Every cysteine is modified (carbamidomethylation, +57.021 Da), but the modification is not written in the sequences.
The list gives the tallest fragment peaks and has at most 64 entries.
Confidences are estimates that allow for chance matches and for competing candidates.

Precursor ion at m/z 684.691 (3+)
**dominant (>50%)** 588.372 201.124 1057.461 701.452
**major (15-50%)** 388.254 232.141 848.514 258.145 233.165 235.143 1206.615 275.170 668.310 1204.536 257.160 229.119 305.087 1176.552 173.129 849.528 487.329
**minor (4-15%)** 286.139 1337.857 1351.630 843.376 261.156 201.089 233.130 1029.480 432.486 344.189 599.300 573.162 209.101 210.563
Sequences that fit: {"VYAHQQDTGGFFITVLQK": "90%"}
Modifications: none
Molecular formula: C95H142N24O27
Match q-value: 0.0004
Protein: SAM-dependent MTase RsmB/NOP-type domain-containing protein (SMACR_01688, A0A8S9A375)
Organism: Sordaria macrospora
Stretches of unproven order: V1-Q5, Q6-G10, Q17-K18
Explained peaks: {"173.129": "internal-TV-CO", "201.124": "internal-TV", "209.101": "internal-AH", "235.143": "a2", "257.160": "y2-H2O", "258.145": "y2-NH3", "275.170": "y2", "388.254": "y3", "487.329": "y4", "588.372": "y5", "599.300": "b5", "701.452": "y6", "848.514": "y7", "1057.461": "b10", "1204.536": "b11", "1351.630": "b12"}

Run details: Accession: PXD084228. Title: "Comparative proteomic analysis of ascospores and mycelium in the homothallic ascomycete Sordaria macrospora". Organism of origin: Sordaria macrospora. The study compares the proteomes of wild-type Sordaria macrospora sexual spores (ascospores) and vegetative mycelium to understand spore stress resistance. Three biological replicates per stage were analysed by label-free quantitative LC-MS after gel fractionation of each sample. Sample conditions: genotype: wild type; medium: SWG medium. Digestion protease: trypsin. These are HCD spectra acquired on Q Exactive HF.